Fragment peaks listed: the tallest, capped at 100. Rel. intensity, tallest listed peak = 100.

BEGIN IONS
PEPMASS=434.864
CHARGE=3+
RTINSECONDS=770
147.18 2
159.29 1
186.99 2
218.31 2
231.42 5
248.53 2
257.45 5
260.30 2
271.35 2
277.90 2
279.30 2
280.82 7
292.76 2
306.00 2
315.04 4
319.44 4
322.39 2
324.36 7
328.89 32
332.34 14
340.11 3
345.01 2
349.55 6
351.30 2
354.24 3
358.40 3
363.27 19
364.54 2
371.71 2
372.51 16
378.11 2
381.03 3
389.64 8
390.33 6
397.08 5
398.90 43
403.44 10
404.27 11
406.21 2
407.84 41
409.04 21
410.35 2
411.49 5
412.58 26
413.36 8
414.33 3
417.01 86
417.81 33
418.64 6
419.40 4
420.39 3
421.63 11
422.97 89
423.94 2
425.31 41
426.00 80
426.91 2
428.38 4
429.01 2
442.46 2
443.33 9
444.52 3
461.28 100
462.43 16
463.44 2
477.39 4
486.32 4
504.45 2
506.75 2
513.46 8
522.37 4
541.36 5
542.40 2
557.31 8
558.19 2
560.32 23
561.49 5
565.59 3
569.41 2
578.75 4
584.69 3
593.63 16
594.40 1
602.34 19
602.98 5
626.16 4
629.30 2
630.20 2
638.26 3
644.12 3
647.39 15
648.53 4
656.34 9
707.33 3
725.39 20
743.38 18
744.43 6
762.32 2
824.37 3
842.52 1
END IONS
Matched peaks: 147.18 = y1, 332.34 = y3, 461.28 = y4, 560.32 = y5, 647.39 = y6, 324.36 = y6^2+, 425.31 = y8^2+, 522.37 = y10^2+, 602.34 = y11^2+, 541.36 = b5, 656.34 = b6, 328.89 = b6^2+, 743.38 = b7, 372.51 = b7^2+, 421.63 = b8^2+, 578.75 = b11^2+, 443.33 = y4-18, 363.27 = b7-18^2+, 444.52 = y4-18 isotope, 462.43 = y4 isotope, 542.40 = b5 isotope, 561.49 = y5 isotope, 648.53 = y6 isotope
Sequences that fit:
1) VC[Carbamidomethyl]HGSDSVENAK (99%)
Elemental formula: C51H83N17O21S
Termini: one end was not made by the enzyme
Residues the ladder does not order: H3-G4, N10-A11

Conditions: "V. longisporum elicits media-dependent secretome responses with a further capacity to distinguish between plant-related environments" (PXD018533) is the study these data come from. Taxonomy: Verticillium longisporum. Sample details: strain: Vl43; material: culture supernatant (exoproteome); medium: simulated xylem medium; time: 4 days in test medium after 4 days pre-culture. Protease: trypsin. The peptide ions were fragmented by CID; the mass spectrometer was LTQ Orbitrap Velos. The fragment scans are low resolution (about ±0.5 m/z).